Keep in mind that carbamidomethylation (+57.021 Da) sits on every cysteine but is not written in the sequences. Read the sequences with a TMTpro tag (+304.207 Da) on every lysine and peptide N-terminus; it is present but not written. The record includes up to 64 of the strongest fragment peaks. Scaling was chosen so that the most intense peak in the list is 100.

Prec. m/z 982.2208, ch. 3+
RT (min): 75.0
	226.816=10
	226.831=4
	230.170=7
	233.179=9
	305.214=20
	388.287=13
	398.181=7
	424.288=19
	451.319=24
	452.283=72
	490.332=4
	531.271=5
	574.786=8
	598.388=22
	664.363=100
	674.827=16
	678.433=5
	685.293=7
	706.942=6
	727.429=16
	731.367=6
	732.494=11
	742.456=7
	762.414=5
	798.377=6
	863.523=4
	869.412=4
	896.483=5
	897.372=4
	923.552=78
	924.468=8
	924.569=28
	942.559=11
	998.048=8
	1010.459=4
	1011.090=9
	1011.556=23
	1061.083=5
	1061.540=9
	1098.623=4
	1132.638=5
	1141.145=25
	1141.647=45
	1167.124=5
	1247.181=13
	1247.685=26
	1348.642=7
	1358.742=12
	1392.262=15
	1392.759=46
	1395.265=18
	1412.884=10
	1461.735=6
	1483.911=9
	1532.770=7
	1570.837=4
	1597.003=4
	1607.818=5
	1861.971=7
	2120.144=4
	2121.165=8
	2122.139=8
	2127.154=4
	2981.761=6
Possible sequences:
1) FPDPYHSAELAGKPVEFK: very strong
Mods: only the fixed ones
Order not fixed by the main ion series: P2-D3, P4-Y5, P14-V15
Fragment annotation:
- y1, 451.319
- y2, 598.388
- y3, 727.429
- y5, 923.552
- y6²⁺, 678.433
- y7, 1412.884
- y7²⁺, 706.942
- y8, 1483.911
- y8²⁺, 742.456
- y9, 1597.003
- y10²⁺, 863.523
- y12²⁺, 942.559
- y13²⁺, 1011.090
- y15²⁺, 1141.145
- y17²⁺, 1247.181
- b1, 452.283
- b3, 664.363
- b5, 924.468
- b6, 1061.540
- b6²⁺, 531.271
- b7²⁺, 574.786
- b9, 1348.642
- b9²⁺, 674.827
- b10, 1461.735
- b10²⁺, 731.367
- b11, 1532.770
- b13²⁺, 1011.556
- b17²⁺, 1247.685
- y15-NH3²⁺, 1132.638
- a1, 424.288
- a5, 896.483
- internal PYH, 398.181
- internal GK, 490.332
- internal PYHSAE, 685.293
- cleaved tag, 305.214
- y15²⁺ M+1, 1141.647

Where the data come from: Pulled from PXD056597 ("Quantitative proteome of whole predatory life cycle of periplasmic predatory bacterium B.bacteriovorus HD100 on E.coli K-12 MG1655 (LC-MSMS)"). Organism: Bdellovibrio bacteriovorus HD100. Experimental condition: strain: HD100 and K-12 MG1655; material: cell pellet; genotype: wild type; medium: Ca/HEPES buffer. The peptides come from proteins digested with trypsin. Analysis was carried out on Orbitrap Fusion Lumos.